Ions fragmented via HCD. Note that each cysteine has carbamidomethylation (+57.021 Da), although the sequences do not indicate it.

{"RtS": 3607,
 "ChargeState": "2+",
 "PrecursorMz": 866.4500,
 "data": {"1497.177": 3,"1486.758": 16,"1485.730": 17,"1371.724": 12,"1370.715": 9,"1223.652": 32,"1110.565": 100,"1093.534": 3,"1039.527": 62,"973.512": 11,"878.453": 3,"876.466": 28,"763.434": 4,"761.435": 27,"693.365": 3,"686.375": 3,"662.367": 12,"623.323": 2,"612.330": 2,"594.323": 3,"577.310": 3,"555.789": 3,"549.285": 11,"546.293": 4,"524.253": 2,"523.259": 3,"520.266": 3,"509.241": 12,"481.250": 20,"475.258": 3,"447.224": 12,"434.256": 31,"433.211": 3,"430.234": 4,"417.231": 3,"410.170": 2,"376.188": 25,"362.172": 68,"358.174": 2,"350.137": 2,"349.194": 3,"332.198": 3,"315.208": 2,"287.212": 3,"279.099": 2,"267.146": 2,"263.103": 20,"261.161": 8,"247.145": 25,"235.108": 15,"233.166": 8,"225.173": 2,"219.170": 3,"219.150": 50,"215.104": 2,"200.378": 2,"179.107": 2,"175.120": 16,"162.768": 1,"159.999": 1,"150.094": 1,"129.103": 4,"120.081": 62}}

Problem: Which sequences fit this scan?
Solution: FVDFLAYDVLDMKR (confidence 99%)

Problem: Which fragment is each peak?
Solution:
175.120: y1
434.256: y3
549.285: y4
662.367: y5
761.435: y6
876.466: y7
1039.527: y8
520.266: y8^2+
1110.565: y9
555.789: y9^2+
1223.652: y10
612.330: y10^2+
1370.715: y11
1485.730: y12
247.145: b2
362.172: b3
509.241: b4
693.365: b6
417.231: y3-NH3
1093.534: y9-NH3
219.150: a2
215.104: VD internal
233.166: FL-CO internal
235.108: AY internal
261.161: FL internal
263.103: DF internal
279.099: YD internal
332.198: FLA internal
350.137: AYD internal
376.188: DFL internal
447.224: DFLA internal
475.258: VDFL internal
120.081: imm(F)
1371.724: y11 13C

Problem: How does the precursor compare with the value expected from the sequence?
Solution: The computed m/z is 866.4424; the error is therefore +8.8 ppm.

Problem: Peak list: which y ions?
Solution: y1, y3, y4, y5, y6, y7, y8, y9, y10, y11 and y12.